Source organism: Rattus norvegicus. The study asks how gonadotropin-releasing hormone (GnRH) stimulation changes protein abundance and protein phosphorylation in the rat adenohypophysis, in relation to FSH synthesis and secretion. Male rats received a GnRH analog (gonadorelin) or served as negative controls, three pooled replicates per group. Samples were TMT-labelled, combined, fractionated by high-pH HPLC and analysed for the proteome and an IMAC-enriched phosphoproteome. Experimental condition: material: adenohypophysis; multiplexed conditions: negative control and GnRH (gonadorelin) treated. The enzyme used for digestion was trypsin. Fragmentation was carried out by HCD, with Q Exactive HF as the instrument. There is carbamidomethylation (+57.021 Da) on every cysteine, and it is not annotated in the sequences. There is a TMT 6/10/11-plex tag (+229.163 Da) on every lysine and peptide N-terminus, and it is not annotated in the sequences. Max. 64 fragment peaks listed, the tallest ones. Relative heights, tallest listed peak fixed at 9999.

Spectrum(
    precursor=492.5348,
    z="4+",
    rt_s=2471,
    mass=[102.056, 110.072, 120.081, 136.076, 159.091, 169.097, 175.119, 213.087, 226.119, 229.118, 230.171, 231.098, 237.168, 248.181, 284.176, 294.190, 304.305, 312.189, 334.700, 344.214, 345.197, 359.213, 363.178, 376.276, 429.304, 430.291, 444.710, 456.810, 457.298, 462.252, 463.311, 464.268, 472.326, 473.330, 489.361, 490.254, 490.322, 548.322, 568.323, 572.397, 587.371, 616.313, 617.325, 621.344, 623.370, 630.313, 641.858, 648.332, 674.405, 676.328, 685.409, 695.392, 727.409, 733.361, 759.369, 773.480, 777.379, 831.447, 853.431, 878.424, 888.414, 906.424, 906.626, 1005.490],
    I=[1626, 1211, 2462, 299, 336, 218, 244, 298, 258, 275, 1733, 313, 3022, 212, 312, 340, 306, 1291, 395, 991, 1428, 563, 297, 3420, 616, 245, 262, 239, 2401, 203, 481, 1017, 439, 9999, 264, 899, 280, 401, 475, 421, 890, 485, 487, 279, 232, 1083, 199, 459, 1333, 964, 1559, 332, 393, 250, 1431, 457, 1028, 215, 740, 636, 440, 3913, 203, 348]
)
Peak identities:
  110.072 immonium H
  120.081 immonium F
  230.171 tag ion
  294.190 y3(2+)
  344.214 b1
  363.178 internal-PQH
  376.276 y1
  429.304 a2
  457.298 b2
  490.322 y2
  568.323 y8(2+)
  587.371 y3
  641.858 y9(2+)
  674.405 y4
  685.409 b4
  773.480 y5
Candidates, best first:
  NILDFPQHVSPNK: 0.99
Mods: only the fixed ones
Share of listed intensity explained: 32%
Bond coverage: 9 of 12
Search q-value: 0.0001
Protein: Thimet oligopeptidase (Thop1, P24155)
Measured neutral mass: 1966.110 Da
Likely also present: EMWTEVPK (3+, m/z 493.28): y2 473.330, b2 490.254, y3 572.397, b3 676.328, b4 777.379, b5 906.424, b6 1005.490